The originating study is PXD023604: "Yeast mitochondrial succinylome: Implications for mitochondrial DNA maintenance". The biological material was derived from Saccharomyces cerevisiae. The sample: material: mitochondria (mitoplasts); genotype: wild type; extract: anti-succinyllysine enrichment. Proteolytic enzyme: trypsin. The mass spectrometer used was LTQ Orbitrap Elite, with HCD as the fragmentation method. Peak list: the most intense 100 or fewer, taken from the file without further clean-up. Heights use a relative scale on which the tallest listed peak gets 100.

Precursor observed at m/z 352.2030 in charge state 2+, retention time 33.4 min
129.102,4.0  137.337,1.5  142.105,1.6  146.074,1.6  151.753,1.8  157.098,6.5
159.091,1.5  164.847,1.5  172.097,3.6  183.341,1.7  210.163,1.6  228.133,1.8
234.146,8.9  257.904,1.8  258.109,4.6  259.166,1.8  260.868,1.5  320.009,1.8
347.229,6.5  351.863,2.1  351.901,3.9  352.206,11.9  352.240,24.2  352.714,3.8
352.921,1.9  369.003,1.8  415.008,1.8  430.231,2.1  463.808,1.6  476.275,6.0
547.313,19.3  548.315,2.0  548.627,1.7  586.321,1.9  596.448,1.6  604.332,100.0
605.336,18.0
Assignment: VGAEISK
Conf.: almost certain
Formula: C30H54N8O11
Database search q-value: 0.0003
Protein match: ATP synthase subunit g, mitochondrial (ATP20, Q12233)
Position in protein: 29-35
Taxon: Saccharomyces cerevisiae
Peak labels: 604.332 is y6; 547.313 is y5; 605.336 is y6 M+1; 352.206 is precursor^2; 234.146 is y2; 347.229 is y3; 157.098 is b2; 476.275 is y4; 258.109 is internal GAE; 129.102 is a2; 548.315 is y5 M+1; 586.321 is y6-H2O; 228.133 is b3